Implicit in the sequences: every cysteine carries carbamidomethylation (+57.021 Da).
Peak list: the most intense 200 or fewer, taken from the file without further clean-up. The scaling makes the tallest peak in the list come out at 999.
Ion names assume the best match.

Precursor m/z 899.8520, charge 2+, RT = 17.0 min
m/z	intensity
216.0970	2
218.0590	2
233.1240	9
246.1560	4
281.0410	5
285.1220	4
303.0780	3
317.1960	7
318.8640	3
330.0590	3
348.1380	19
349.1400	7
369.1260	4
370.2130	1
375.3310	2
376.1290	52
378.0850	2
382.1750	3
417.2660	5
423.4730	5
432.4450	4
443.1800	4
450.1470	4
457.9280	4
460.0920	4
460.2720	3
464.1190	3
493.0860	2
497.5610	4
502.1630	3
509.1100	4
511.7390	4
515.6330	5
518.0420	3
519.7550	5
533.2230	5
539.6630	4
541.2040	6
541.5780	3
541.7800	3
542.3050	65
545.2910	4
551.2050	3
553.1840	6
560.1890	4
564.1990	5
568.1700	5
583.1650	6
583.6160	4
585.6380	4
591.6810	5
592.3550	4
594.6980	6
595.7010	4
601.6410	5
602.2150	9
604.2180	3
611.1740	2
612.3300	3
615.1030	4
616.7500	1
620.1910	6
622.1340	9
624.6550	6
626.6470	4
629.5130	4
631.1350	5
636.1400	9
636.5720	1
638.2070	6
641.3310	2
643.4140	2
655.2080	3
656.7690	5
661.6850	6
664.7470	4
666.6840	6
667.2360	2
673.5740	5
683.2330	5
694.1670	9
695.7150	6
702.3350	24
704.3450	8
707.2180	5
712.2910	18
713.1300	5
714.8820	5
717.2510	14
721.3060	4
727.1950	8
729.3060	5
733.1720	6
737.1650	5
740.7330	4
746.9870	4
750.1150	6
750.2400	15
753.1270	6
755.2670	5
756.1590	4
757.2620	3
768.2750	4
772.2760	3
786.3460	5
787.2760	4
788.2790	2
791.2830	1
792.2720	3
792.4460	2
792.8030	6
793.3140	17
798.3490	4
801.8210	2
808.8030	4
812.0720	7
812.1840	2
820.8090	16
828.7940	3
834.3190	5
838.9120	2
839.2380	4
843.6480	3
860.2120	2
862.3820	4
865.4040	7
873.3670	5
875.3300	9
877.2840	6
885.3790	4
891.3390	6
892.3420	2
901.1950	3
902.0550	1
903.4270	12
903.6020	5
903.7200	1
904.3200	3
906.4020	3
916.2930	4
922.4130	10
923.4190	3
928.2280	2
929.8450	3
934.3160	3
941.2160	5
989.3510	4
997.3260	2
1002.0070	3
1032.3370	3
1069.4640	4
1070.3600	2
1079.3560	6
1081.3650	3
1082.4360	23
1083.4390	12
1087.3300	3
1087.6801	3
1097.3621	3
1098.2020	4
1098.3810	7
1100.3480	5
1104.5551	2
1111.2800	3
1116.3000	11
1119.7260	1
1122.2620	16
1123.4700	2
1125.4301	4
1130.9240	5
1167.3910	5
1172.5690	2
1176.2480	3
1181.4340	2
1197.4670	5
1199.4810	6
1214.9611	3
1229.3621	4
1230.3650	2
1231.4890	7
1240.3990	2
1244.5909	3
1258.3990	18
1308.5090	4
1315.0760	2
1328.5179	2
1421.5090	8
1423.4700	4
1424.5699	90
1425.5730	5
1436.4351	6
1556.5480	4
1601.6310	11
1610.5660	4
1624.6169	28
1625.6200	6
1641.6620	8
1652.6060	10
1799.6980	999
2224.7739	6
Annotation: 246.1560 is y2, 317.1960 is y3, 542.3050 is y5, 702.3350 is y6, 865.4040 is y7, 922.4130 is y8, 1197.4670 is y10, 712.2910 is y12++, 820.8090 is y14++, 216.0970 is b3, 376.1290 is b4, 717.2510 is b7, 877.2840 is b8, 1097.3621 is b10, 1308.5090 is y11-H2O, 916.2930 is b9-H2O, 1079.3560 is b10-H2O, 891.3390 is precursor-NH3++, 923.4190 is y8 M+1
Best match: TGGCPEDCGYCPQAAR
Probability: 0.90
Precursor error: +1.4 ppm | Explained intensity: 12% | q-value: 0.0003 | Order not fixed by the main ion series: T1-G2, P5-E6, P12-Q13, A15-R16

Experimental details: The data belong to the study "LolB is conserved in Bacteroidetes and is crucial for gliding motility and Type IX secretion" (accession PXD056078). The sample was obtained from Flavobacterium johnsoniae. Protein digestion was performed with trypsin. Acquisition instrument: timsTOF Pro.